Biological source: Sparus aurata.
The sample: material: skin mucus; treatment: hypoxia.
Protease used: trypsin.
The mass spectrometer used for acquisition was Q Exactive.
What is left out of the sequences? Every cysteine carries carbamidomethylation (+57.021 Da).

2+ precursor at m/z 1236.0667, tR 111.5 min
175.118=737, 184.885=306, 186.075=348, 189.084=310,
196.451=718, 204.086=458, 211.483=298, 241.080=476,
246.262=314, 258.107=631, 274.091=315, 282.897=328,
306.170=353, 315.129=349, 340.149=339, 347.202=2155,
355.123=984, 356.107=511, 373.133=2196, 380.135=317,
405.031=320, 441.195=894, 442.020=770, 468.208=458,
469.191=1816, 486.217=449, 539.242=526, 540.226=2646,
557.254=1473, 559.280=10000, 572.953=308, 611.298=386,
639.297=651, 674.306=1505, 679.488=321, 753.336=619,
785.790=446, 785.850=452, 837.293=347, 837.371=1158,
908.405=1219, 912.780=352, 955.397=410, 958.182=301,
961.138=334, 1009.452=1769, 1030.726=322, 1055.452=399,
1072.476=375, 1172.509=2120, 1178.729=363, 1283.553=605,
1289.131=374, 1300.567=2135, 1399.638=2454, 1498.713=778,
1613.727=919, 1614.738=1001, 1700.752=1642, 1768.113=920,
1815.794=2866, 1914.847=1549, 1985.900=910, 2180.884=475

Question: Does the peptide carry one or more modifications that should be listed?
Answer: No, none.

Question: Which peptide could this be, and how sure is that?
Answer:
1. QEDLAVDSDVVQYTAYDPDTAR [secure]

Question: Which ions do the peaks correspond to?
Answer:
ion	m/z
y1	175.118
b2-17	241.080
b2	258.107
y3	347.202
b3-18	355.123
b3-17	356.107
b3	373.133
b4-18	468.208
b4-17	469.191
b4	486.217
b5-18	539.242
b5-17	540.226
b5	557.254
y5	559.280
b6-17	639.297
y6	674.306
b7-18	753.336
y7	837.371
y8	908.405
b9-18	955.397
y9	1009.452
b10-17	1055.452
b10	1072.476
y10	1172.509
y11-17	1283.553
y11	1300.567
y12	1399.638
y13	1498.713
y14	1613.727
y14 isotope	1614.738
y15	1700.752
y16	1815.794
y17	1914.847
y18	1985.900

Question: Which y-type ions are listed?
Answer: y1, y3, y5, y6, y7, y8, y9, y10, y11, y12, y13, y14, y15, y16, y17 and y18.

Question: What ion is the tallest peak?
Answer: The identity of the m/z 559.280 peak is y5: the last 5 residues (PDTAR), charge 1+.

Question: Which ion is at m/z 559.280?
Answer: m/z 559.280 = y5; the last 5 residues (PDTAR), charge 1+.